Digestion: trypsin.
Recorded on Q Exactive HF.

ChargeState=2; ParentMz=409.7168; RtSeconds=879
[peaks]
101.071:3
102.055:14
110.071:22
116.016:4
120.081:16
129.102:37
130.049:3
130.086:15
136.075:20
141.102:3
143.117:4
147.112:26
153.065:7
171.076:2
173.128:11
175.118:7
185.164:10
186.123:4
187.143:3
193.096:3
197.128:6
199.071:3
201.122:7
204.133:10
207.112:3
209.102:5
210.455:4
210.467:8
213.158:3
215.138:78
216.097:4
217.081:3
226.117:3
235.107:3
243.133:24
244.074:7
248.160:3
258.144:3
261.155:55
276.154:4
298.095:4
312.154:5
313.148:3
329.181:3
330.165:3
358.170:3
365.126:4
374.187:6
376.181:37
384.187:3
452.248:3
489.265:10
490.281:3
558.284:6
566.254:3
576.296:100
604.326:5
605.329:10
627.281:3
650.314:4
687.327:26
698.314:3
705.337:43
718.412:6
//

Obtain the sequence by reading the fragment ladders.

Charge 2+ and m/z 409.7168 put the neutral mass of the precursor at 817.419 Da.

y series read C-terminus first; origin at water plus a proton (19.018):
y1 147.112: +128.094 = K
y2 204.133: +57.021 = G
y3 261.155: +57.022 = G
y4 376.181: +115.026 = D
y5 489.265: +113.084 = L/I
y6 576.296: +87.031 = S
y7 705.337: +129.041 = E
Gap from the last y ion to MH+: 113.09 = L/I

From a start of one proton (1.007), the b ions read from the N-terminal end:
b2 243.133: +242.126 = perhaps E + L/I, or K + N (order unknown)
b3 330.165: +87.032 = S

The assignment is LESLDGGK, and calculation gives its mass as 817.418 Da. Telling L from I takes more than these masses.

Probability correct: 0.99
Fragment annotation:
immonium E 102.06
y1-H2O 129.10
y1-NH3 130.09
y1 147.11
internal SL-CO 173.13
y2-H2O 186.12
internal ES-H2O 199.07
internal SL 201.12
y2 204.13
a2 215.14
internal ES 217.08
b2 243.13
y3 261.16
b3-H2O 312.15
b3 330.17
y4-H2O 358.17
y4 376.18
y5 489.27
y6 576.30
y7-H2O 687.33
y7 705.34